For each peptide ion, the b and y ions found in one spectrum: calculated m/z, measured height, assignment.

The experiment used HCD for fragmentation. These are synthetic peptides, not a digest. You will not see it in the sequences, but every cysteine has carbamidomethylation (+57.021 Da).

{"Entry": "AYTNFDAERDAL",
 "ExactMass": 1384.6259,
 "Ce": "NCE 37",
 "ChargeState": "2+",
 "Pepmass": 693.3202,
 "peakList": [[674.3468, 1000, "y6"], [789.3737, 770, "y7"], [936.4421, 550, "y8"], [235.1077, 490, "b2"], [1050.4851, 420, "y9"], [1151.5327, 420, "y10"], [474.2671, 300, "y4"], [603.3097, 220, "y5"], [336.1554, 110, "b3"], [132.1019, 80, "y1"], [203.1390, 30, "y2"], [450.1983, 20, "b4"], [597.2667, 20, "b5"], [1183.5015, 20, "b10"]]}

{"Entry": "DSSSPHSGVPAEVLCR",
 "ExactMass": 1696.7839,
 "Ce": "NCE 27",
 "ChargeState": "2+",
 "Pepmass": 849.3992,
 "peakList": [[844.4346, 1000, "y7"], [661.3377, 820, "y12++"], [854.3639, 610, "b9"], [791.8857, 400, "y15++"], [1087.5564, 370, "y10"], [1000.5244, 330, "y9"], [611.2420, 180, "b6"], [612.8113, 170, "y11++"], [698.2740, 170, "b7"], [748.3698, 130, "y14++"], [1321.6681, 130, "y12"], [1224.6154, 110, "y11"], [547.3021, 90, "y4"], [704.8537, 90, "y13++"], [755.2955, 90, "b8"], [943.5030, 70, "y8"], [448.2337, 60, "y3"], [175.1190, 50, "y1"], [1151.4963, 50, "b12"], [1250.5648, 50, "b13"], [335.1496, 30, "y2"], [676.3447, 30, "y5"], [747.3818, 30, "y6"], [1022.4537, 30, "b11"], [1363.6488, 30, "b14"]]}

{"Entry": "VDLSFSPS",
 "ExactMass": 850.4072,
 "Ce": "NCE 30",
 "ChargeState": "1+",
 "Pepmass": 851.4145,
 "peakList": [[203.1026, 1000, "y2"], [290.1347, 500, "y3"], [215.1026, 240, "b2"], [328.1867, 200, "b3"], [415.2187, 190, "b4"], [649.3192, 120, "b6"], [562.2871, 90, "b5"]]}

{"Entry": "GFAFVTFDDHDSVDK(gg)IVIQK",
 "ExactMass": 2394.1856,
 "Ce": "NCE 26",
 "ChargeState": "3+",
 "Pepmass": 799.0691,
 "peakList": [[937.4681, 1000, "y15++"], [987.0024, 770, "y16++"], [1060.5366, 490, "y17++"], [1061.0181, 480, "b18++"], [276.1343, 470, "b3"], [205.0972, 360, "b2"], [1096.0552, 340, "y18++"], [886.9443, 240, "y14++"], [423.2027, 150, "b4"], [388.2554, 120, "y3"], [275.1714, 100, "y2"], [487.3239, 90, "y4"], [813.4101, 90, "y13++"], [522.2711, 80, "b5"], [755.8966, 70, "y12++"], [600.4079, 50, "y5"], [698.3832, 50, "y11++"], [957.5728, 50, "y7"], [842.5458, 40, "y6"], [147.1128, 30, "y1"], [623.3188, 30, "b6"], [1143.6732, 30, "y9"], [1258.7002, 30, "y10"]]}

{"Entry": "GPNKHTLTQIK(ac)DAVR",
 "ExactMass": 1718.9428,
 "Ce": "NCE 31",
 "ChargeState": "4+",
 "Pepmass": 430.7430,
 "peakList": [[460.2514, 1000, "y4"], [345.2245, 390, "y3"], [489.2618, 350, "b9++"], [630.3569, 330, "y5"], [545.8038, 220, "b10++"], [175.1190, 180, "y1"], [425.2325, 120, "b8++"], [274.1874, 100, "y2"], [977.5163, 80, "b9"], [748.4100, 70, "b7"], [374.7086, 60, "b7++"], [315.6821, 50, "y5++"], [635.3260, 50, "b6"], [318.1666, 40, "b6++"], [849.4577, 40, "b8"], [155.0815, 30, "b2"], [372.2242, 20, "y6++"], [397.2194, 20, "b4"], [534.2783, 20, "b5"], [743.4410, 20, "y6"]]}

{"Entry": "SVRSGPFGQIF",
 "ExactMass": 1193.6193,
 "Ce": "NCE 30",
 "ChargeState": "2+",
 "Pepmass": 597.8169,
 "peakList": [[916.4636, 1000, "b9"], [166.0863, 310, "y1"], [458.7354, 300, "b9++"], [279.1703, 250, "y2"], [731.3835, 250, "b7"], [515.2775, 120, "b10++"], [788.4050, 120, "b8"], [1029.5476, 110, "b10"], [343.2088, 90, "b3"], [394.7061, 90, "b8++"], [366.1954, 60, "b7++"], [487.2623, 60, "b5"], [187.1077, 30, "b2"], [292.6612, 30, "b6++"], [1008.5261, 30, "y9"], [584.3151, 20, "b6"]]}

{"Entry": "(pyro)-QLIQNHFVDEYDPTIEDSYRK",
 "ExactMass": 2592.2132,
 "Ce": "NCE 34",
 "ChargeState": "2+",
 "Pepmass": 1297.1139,
 "peakList": [[1108.5634, 1000, "y9"], [717.3679, 360, "b6"], [553.3093, 330, "y4"], [864.4363, 210, "b7"], [963.5047, 130, "b8"], [1078.5316, 130, "b9"], [1485.6644, 130, "b12"], [668.3362, 100, "y5"], [797.3788, 90, "y6"], [1630.7231, 90, "y13"], [466.2773, 70, "y3"], [1207.5742, 70, "b10"], [1515.6962, 70, "y12"], [1729.7915, 70, "y14"], [338.2074, 60, "b3"], [580.3090, 60, "b5"], [1223.5902, 60, "y10"], [1386.6536, 60, "y11"], [910.4629, 40, "y7"], [1876.8600, 40, "y15"], [1007.4631, 30, "y16++"], [1370.6376, 30, "b11"], [303.2139, 20, "y2"], [1011.5106, 20, "y8"]]}

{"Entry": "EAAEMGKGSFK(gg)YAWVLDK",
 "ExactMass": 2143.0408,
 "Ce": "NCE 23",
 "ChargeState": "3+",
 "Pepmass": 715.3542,
 "peakList": [[872.4480, 1000, "y14++"], [806.9277, 990, "y13++"], [972.4879, 840, "y16++"], [894.4720, 690, "y7"], [936.9693, 520, "y15++"], [731.4086, 440, "y6"], [201.0870, 410, "b2"], [660.3715, 340, "y5"], [778.4170, 270, "y12++"], [568.8086, 190, "y8++"], [262.1397, 170, "y2"], [375.2238, 160, "y3"], [642.3428, 160, "y9++"], [147.1128, 150, "y1"], [272.1241, 140, "b3"], [474.2922, 140, "y4"], [625.7953, 120, "b11++"], [401.1667, 110, "b4"], [714.3695, 100, "y11++"], [1008.0064, 100, "y17++"], [707.3270, 90, "b12++"], [742.8456, 90, "b13++"], [999.4749, 70, "b17++"], [532.2072, 60, "b5"], [885.4194, 60, "b15++"], [447.7396, 40, "y7++"]]}

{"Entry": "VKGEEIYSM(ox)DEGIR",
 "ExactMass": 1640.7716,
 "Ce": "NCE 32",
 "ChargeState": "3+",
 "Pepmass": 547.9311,
 "peakList": [[589.2940, 1000, "y5"], [656.3614, 770, "b6"], [823.3615, 760, "y7"], [474.2671, 590, "y4"], [345.2245, 560, "y3"], [736.3294, 360, "y6"], [543.2773, 350, "b5"], [175.1190, 280, "y1"], [412.1844, 190, "y7++"], [819.4247, 190, "b7"], [986.4247, 190, "y8"], [493.7160, 130, "y8++"], [228.1707, 120, "b2"], [368.6683, 100, "y6++"], [906.4567, 70, "b8"], [414.2347, 50, "b4"], [288.2030, 40, "y2"], [295.1506, 10, "y5++"], [771.8589, 10, "y13++"]]}

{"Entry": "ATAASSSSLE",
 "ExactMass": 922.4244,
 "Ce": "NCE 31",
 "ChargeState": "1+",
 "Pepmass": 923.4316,
 "peakList": [[315.1663, 1000, "b4"], [402.1983, 597, "b5"], [244.1292, 571, "b3"], [609.2726, 532, "y6"], [261.1445, 364, "y2"], [489.2303, 364, "b6"], [522.2406, 273, "y5"], [435.2086, 247, "y4"], [348.1765, 208, "y3"], [173.0921, 143, "b2"], [576.2624, 143, "b7"], [148.0604, 65, "y1"]]}

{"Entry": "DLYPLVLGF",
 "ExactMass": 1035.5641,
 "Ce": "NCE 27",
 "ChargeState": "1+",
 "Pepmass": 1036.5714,
 "peakList": [[645.3970, 1000, "y6"], [701.3868, 710, "b6"], [602.3184, 400, "b5"], [489.2344, 360, "b4"], [392.1816, 310, "b3"], [814.4709, 200, "b7"], [229.1183, 120, "b2"], [808.4603, 110, "y7"], [871.4924, 80, "b8"], [435.2602, 70, "y4"], [336.1918, 40, "y3"], [223.1077, 30, "y2"], [166.0863, 10, "y1"], [548.3442, 10, "y5"]]}

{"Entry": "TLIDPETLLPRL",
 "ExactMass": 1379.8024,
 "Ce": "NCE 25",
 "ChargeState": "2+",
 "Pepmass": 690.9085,
 "peakList": [[938.5670, 1000, "y8"], [215.1390, 940, "b2"], [540.3028, 710, "b5"], [1053.5939, 640, "y9"], [469.7871, 600, "y8++"], [1166.6780, 410, "y10"], [443.2500, 300, "b4"], [385.2558, 230, "y3"], [328.2231, 220, "b3"], [527.3006, 150, "y9++"], [498.3398, 140, "y4"], [583.8426, 120, "y10++"], [132.1019, 100, "y1"], [712.4716, 80, "y6"], [841.5142, 70, "y7"], [996.5612, 60, "b9"], [669.3454, 50, "b6"], [770.3931, 50, "b7"], [883.4771, 50, "b8"]]}

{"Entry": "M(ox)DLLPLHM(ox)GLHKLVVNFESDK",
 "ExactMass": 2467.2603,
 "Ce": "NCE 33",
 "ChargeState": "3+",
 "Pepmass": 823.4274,
 "peakList": [[376.1537, 1000, "b3"], [263.0696, 520, "b2"], [990.5222, 410, "y17++"], [147.1128, 160, "y1"], [838.3941, 150, "y7"], [349.1718, 140, "y3"], [885.4538, 130, "y15++"], [1050.5466, 130, "y9"], [739.3257, 120, "y6"], [937.4625, 100, "y8"], [489.2378, 90, "b4"], [262.1397, 70, "y2"], [658.3539, 70, "y11++"], [1315.7004, 70, "y11"], [478.2144, 40, "y4"], [941.9958, 40, "y16++"], [1103.6063, 40, "y19++"], [1178.6416, 40, "y10"], [816.9243, 30, "y14++"], [836.4335, 30, "b7"], [1047.0642, 30, "y18++"], [625.2828, 20, "y5"]]}

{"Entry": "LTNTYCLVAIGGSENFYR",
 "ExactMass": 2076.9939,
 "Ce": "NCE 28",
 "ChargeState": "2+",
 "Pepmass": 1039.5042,
 "peakList": [[929.4112, 1000, "y8"], [1113.5323, 680, "y10"], [1042.4952, 340, "y9"], [1212.6007, 270, "y11"], [872.3897, 180, "y7"], [1485.7155, 170, "y13"], [1325.6848, 120, "y12"], [1036.5132, 110, "b9"], [965.4761, 70, "b8"], [430.2296, 60, "b4"], [599.2936, 50, "y4"], [753.3236, 50, "b6"], [815.3682, 50, "y6"], [866.4077, 50, "b7"], [593.2930, 40, "b5"], [1149.5973, 40, "b10"], [175.1190, 30, "y1"], [338.1823, 30, "y2"], [1648.7788, 30, "y14"], [215.1390, 20, "b2"], [329.1819, 20, "b3"], [485.2507, 20, "y3"], [728.3362, 20, "y5"], [1206.6188, 10, "b11"]]}